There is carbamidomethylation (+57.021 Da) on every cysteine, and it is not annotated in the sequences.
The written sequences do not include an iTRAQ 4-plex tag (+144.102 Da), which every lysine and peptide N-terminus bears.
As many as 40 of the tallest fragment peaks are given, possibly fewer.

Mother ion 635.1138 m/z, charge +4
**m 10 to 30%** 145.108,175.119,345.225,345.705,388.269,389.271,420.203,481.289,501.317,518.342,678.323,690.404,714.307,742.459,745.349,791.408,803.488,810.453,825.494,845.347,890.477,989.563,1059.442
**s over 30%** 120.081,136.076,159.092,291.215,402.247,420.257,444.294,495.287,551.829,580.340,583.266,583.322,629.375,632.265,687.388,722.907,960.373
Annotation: 687.388 is b10++, 583.322 is y3, 580.340 is b8++, 291.215 is y1, 495.287 is b6++, 136.076 is imm. Y, 722.907 is b11++, 159.092 is imm. W, 420.257 is y2, 551.829 is b7++, 402.247 is b5++, 989.563 is b6, 803.488 is b5, 690.404 is b4, 345.705 is b4++, 145.108 is tag ion, 810.453 is y5
Ranking:
  KGTDLWLGVDALGLNIYEK: 99%
Mods: only the fixed ones
Calculated mass: 2536.4266 Da
Precursor mass error: -0.2 ppm
Protein's organism: Mus musculus
Observed mass: 2536.426 Da

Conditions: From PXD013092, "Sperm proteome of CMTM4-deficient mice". The origin of the sample is Mus musculus. Sample details: material: sperm; itraq mix: Cmtm4 knockout and wild type. Cleavage enzyme: trypsin. The instrument in this experiment was Q Exactive.